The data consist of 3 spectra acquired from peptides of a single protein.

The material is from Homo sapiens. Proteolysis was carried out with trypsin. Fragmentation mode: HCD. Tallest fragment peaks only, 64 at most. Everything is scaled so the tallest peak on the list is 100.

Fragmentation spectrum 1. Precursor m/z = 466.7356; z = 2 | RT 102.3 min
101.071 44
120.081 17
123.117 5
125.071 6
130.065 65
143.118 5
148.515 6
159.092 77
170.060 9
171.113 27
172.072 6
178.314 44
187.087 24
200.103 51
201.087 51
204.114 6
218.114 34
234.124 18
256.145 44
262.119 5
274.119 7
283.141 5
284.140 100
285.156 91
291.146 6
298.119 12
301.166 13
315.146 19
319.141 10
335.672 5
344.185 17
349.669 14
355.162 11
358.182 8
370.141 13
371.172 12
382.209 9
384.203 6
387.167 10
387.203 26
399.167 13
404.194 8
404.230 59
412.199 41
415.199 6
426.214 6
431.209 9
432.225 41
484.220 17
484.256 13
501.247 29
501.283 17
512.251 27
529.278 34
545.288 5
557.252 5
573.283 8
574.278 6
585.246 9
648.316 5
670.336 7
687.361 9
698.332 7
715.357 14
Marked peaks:
b3+: 285.16
immonium W: 159.09
a4+: 404.23
y2-NH3+: 201.09
y2-H2O+: 200.10
immonium Q: 101.07
int. PWQ: 412.20
b4+: 432.23
b5+: 529.28
y2+: 218.11
y4+: 501.25
b2+: 171.11
b5-NH3+: 512.25
a5+: 501.28
y4-NH3+: 484.22
immonium F: 120.08
b6+: 715.36
y3-NH3+: 387.17
int. GNF: 319.14
int. FPW: 431.21
a6+: 687.36
y3+: 404.19
b6-NH3+: 698.33
b4-NH3+: 415.20
y5+: 648.32
a2+: 143.12
Top hit: LGNFPWQA (confident)

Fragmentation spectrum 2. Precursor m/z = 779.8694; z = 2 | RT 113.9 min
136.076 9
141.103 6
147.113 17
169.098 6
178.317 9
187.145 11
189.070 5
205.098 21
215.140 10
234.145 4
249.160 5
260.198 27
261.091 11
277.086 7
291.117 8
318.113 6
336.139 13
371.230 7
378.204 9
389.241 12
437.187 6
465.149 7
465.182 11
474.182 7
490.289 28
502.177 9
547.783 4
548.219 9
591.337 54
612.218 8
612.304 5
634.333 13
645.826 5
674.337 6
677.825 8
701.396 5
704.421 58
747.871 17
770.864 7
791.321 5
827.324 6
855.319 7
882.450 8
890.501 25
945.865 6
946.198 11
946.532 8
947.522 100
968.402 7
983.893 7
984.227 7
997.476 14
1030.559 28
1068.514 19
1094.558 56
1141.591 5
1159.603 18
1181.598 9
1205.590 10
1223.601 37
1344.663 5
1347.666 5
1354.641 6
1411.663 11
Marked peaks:
y8+: 947.52
y6+: 704.42
y9+: 1094.56
y5+: 591.34
y10+: 1223.60
y4+: 490.29
y9-CH4SO+: 1030.56
y2+: 260.20
y7+: 890.50
b2+: 205.10
y10-CH4SO+: 1159.60
y1+: 147.11
precursor-CH4SO++: 747.87
b3+: 336.14
y3+: 389.24
b4+: 465.18
int. ME: 261.09
y12+: 1411.66
int. LT-CO: 187.15
int. LT: 215.14
y10-H2O+: 1205.59
b5-CH4SO+: 548.22
y11++: 677.83
b5+: 612.22
y3-H2O+: 371.23
b7+: 855.32
b8+: 968.40
int. EM[+15.9949]: 277.09
int. GMEM[+15.9949]: 465.15
precursor-H2O++: 770.86
int. GME: 318.11
a4+: 437.19
a7+: 827.32
y11+: 1354.64
int. GM: 189.07
y10++: 612.30
b7-CH4SO+: 791.32
y12-CH4SO+: 1347.67
y11-CH4SO++: 645.83
y9++: 547.78
Top hit: FGMEM[+15.9949]GWLTTELK (confident)

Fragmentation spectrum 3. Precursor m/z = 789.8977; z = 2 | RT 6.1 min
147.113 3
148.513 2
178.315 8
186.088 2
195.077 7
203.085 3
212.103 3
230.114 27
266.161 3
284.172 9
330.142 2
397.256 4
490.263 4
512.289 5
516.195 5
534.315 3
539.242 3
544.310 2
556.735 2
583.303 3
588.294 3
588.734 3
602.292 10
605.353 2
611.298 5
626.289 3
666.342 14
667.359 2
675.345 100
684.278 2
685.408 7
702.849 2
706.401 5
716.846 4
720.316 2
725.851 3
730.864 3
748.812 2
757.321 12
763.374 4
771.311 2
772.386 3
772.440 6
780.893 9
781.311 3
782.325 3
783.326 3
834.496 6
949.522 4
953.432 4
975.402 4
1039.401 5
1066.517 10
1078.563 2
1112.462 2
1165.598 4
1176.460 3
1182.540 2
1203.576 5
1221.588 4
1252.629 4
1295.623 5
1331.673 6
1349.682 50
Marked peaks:
y12++: 675.35
y12+: 1349.68
b2+: 230.11
y12-H2O++: 666.34
precursor-H2O++: 780.89
y2+: 284.17
y7+: 834.50
y12-H2O+: 1331.67
y6+: 706.40
b12+: 1295.62
int. PSSEN[+0.9840]: 516.20
y11+: 1252.63
y10+: 1165.60
y8+: 949.52
b13++: 716.85
y3+: 397.26
y4+: 534.32
y13-NH3++: 730.86
y2-H2O+: 266.16
y10++: 583.30
y1+: 147.11
b2-H2O+: 212.10
b11+: 1182.54
y9+: 1078.56
y5+: 605.35
Top hit: TQPSSEN[+0.9840]KTAHLHK (confident)

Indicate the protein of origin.
Complement C1r subcomponent-like protein (C1RL, Q9NZP8).

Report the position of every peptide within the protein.
TQPSSENKTAHLHK (141-154), LGNFPWQA (253-260), FGMEMGWLTTELK (378-390).

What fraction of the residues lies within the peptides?
Coverage: 35 of 487 residues, 7%.